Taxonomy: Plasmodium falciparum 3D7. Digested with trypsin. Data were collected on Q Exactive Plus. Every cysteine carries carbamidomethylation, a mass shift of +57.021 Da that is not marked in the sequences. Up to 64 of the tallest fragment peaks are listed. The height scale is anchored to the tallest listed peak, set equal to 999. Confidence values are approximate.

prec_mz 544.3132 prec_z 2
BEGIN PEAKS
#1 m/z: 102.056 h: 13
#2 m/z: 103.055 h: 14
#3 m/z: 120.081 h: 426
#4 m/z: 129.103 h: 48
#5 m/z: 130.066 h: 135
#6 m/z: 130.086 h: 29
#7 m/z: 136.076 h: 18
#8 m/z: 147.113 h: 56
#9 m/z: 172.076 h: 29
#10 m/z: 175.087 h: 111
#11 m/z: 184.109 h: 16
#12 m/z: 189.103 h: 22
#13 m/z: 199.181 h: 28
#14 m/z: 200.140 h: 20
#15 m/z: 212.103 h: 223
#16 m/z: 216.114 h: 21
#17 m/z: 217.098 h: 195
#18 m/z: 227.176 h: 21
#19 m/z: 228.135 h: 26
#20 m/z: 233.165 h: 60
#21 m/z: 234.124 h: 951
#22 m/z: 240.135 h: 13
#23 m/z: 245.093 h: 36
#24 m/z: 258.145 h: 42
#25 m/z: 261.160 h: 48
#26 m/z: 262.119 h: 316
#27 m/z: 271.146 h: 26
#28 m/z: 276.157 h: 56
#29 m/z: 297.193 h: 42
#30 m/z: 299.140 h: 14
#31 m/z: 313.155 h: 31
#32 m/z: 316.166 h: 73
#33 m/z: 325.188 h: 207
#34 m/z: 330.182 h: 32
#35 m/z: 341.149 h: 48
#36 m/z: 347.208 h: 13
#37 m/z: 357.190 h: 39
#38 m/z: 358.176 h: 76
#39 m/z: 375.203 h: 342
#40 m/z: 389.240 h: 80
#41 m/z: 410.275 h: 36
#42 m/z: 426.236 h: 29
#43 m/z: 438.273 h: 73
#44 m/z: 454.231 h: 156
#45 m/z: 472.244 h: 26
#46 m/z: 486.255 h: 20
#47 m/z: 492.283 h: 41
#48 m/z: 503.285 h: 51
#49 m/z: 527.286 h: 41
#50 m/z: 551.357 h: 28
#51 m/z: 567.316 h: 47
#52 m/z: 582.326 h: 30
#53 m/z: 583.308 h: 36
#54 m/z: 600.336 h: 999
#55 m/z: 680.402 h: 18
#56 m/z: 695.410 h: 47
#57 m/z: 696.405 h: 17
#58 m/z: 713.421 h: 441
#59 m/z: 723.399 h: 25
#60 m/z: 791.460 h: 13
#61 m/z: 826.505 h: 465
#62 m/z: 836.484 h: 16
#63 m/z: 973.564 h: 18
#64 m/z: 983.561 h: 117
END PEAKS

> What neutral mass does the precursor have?
Computed: 1086.612 Da. Method: (m/z − 1.00728) × 2.

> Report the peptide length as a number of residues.
Its length is 9 residues.

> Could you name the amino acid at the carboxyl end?
The residue is lysine (K).

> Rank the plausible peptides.
- NFLLPNIEK | 0.99

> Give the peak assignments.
{"147.113": "y1 +K", "276.157": "y2 +E", "389.240": "y3 +I", "503.285": "y4 +N", "600.336": "y5 +P", "713.421": "y6 +L", "826.505": "y7 +L", "262.119": "b2 +NF", "375.203": "b3 +L", "129.103": "y1-H2O", "130.086": "y1-NH3", "258.145": "y2-H2O", "486.255": "y4-NH3", "582.326": "y5-H2O", "583.308": "y5-NH3", "695.410": "y6-H2O", "245.093": "b2-NH3", "357.190": "b3-H2O", "358.176": "b3-NH3", "234.124": "a2", "347.208": "a3", "184.109": "internal-PN-CO", "199.181": "internal-LL-CO", "200.140": "internal-NI-CO", "212.103": "internal-PN", "227.176": "internal-LL", "228.135": "internal-NI", "233.165": "internal-FL-CO", "261.160": "internal-FL", "325.188": "internal-LPN", "438.273": "internal-LLPN", "454.231": "internal-PNIE", "102.056": "imm. E", "120.081": "imm. F"}

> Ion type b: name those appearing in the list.
b2 and b3.